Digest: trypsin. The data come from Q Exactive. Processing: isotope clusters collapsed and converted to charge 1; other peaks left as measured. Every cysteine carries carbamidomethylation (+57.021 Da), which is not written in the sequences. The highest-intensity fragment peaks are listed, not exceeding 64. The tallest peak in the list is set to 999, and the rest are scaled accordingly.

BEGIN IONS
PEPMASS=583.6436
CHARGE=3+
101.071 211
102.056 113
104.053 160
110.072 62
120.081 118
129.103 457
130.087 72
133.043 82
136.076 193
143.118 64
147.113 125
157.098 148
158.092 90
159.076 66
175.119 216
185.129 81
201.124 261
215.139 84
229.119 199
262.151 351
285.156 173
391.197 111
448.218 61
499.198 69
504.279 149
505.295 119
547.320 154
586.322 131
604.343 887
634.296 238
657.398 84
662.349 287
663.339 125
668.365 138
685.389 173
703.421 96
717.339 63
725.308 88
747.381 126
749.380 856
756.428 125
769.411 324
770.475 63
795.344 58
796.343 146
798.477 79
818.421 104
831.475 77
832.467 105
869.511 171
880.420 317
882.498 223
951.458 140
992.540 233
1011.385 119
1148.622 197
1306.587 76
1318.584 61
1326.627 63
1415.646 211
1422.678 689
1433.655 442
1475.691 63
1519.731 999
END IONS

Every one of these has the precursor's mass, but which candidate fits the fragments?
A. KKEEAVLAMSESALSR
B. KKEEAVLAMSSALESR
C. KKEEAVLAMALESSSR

The answer is KKEEAVLAMSSALESR, option B. In terms of matched b and y ions, the counts are 11 for A, 13 for B and 10 for C.

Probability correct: 99%
Peak identities:
749.380 → y7
129.103 → b2^2
262.151 → y2
880.420 → y8
662.349 → y6
175.119 → y1
685.389 → b6
869.511 → b8
104.053 → immonium M
504.279 → y4
951.458 → y9
668.365 → b6-NH3
586.322 → b5
102.056 → immonium E
391.197 → y3
158.092 → y1-NH3
657.398 → a6
798.477 → b7
770.475 → a7